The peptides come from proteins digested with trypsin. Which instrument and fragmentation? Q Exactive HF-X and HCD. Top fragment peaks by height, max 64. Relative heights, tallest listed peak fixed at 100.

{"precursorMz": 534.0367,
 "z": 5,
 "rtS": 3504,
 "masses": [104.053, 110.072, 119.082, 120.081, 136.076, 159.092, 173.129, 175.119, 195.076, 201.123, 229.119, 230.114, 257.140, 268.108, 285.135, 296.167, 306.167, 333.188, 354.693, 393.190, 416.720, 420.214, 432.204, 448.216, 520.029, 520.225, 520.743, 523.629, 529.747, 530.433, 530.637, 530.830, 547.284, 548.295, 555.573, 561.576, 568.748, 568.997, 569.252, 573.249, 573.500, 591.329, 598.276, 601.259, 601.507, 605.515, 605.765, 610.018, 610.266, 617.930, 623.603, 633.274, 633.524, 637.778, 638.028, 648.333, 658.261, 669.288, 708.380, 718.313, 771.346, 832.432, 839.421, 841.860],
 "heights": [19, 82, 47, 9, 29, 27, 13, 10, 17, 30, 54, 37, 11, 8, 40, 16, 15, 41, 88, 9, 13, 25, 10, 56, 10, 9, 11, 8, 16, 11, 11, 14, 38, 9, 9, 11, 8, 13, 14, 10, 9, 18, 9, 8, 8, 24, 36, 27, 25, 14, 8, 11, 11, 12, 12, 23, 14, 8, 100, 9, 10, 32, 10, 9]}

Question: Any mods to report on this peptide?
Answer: No, there is none to report.

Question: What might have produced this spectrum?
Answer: TQFHFHWGNSNDHGSEHTVDGTR
Match probability: 0.99

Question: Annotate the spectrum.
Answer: y(1) +R 175.119 | y(3) +GT 333.188 | y(4) +D 448.216 | y(5) +V 547.284 | y(6) +T 648.333 | y(10)++ 529.747 | y(11)++ +H 598.276 | y(16)++ 841.860 | y(16)+++ 561.576 | y(17)+++ +W 623.603 | y(18)+++ +H 669.288 | y(19)+++ +F 718.313 | b(2) +TQ 230.114 | y(10)-H2O++ 520.743 | b(9)-H2O++ 569.252 | prec-H2O^5 530.433 | prec-NH3^5 530.637 | int. FHF 432.204 | immonium H 110.072 | immonium F 120.081 | immonium W 159.092

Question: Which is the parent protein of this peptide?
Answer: Carbonic anhydrase 1 (Ca1, P13634), residues 92 to 114; the same sequence is also encoded elsewhere (other genes: 1).

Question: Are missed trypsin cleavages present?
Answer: Zero missed sites.

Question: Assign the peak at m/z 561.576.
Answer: m/z 561.576: y(16)+++, the last 16 residues (GNSNDHGSEHTVDGTR), charge 3+.

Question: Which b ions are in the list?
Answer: b2.